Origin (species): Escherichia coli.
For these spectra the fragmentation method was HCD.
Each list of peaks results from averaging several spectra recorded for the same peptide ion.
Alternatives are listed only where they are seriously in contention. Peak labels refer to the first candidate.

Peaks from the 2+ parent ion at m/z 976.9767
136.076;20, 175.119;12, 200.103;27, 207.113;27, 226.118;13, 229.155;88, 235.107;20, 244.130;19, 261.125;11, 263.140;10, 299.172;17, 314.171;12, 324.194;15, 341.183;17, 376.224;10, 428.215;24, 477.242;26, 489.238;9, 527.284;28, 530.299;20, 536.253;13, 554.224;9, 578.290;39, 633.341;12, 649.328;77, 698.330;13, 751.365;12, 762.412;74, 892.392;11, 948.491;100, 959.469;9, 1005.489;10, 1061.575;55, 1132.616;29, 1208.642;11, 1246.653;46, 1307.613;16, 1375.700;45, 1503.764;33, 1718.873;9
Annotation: 175.119 is y1, 477.242 is y4, 578.290 is y5, 649.328 is y6, 762.412 is y7, 948.491 is y8, 1061.575 is y9, 1132.616 is y10, 1246.653 is y11, 1503.764 is y13, 1718.873 is y15, 235.107 is b2, 892.392 is b8, 207.113 is a2, 299.172 is internal NAL, 428.215 is internal ENAL, 136.076 is imm(Y)
Rank 1: AYSQQENALWIATSQSR
Certainty: more likely than not
Lower-ranked matches: AYSQQENALWLATSQSR - less likely